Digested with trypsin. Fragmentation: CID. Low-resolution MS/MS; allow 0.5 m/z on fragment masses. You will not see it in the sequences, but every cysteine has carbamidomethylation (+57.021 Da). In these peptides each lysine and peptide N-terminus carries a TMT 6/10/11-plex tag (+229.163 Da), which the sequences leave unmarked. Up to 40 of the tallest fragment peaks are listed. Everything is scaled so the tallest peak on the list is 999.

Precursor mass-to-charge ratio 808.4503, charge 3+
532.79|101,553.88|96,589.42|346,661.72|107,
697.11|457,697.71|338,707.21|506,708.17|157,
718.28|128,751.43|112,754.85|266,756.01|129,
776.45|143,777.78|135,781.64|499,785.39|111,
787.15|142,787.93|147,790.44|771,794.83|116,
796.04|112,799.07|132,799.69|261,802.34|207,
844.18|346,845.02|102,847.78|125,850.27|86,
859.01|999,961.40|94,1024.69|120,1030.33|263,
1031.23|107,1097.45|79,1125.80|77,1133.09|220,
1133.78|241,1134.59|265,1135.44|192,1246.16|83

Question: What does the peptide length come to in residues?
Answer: Number of residues: 16.

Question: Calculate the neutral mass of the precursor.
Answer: 2422.329 Da [(m/z − 1.00728) × 3].

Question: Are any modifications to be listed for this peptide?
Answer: No, none.

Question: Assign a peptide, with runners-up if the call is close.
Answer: SNAVQDADSELKPFSK
Probability correct: 99%

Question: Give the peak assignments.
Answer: 532.79 -> y5++; 589.42 -> y6++; 697.11 -> y8++; 707.21 -> y4; 708.17 -> y4 isotope; 754.85 -> y9++; 790.44 -> y10++; 802.34 -> prec-H2O+++; 844.18 -> b6; 845.02 -> b6 isotope; 847.78 -> y11++; 859.01 -> b12++; 961.40 -> y13++; 1024.69 -> b15++; 1030.33 -> b8; 1031.23 -> b8 isotope

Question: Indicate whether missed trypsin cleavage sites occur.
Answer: No, none.